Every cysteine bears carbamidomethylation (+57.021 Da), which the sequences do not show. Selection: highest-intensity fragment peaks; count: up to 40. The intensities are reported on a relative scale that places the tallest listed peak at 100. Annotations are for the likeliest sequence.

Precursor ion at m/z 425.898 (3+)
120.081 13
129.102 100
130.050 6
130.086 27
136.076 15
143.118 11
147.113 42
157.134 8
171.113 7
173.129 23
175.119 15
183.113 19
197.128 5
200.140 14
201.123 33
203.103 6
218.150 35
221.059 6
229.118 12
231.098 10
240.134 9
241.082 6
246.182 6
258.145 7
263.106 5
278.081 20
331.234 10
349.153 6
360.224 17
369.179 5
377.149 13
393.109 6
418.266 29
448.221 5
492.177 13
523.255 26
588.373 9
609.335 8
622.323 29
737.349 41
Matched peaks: 129.10 = y1-H2O, 130.09 = y1-NH3, 147.11 = y1, 183.11 = b2-NH3, 200.14 = b2, 201.12 = y2-NH3, 218.15 = y2, 240.13 = internal GLS-H2O, 258.15 = internal GLS, 331.23 = y3, 418.27 = y4, 588.37 = y6
Assignment: AKTEEEGLSLAK
ID confidence: confident, 99%
Modifications: none
Share of listed intensity explained: 49%
Backbone bonds with an ion: 6 of 11
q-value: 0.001
Source protein: thymidine phosphorylase (pdp, Q73KM6)
Observed mass: 1274.672 Da

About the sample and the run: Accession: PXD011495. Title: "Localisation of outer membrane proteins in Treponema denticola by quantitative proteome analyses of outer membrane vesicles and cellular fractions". Material from Treponema denticola ATCC 35405 was analysed. The sample: strain: ATCC 35405. For digestion, trypsin was used. MS/MS on Q Exactive, fragmentation by HCD.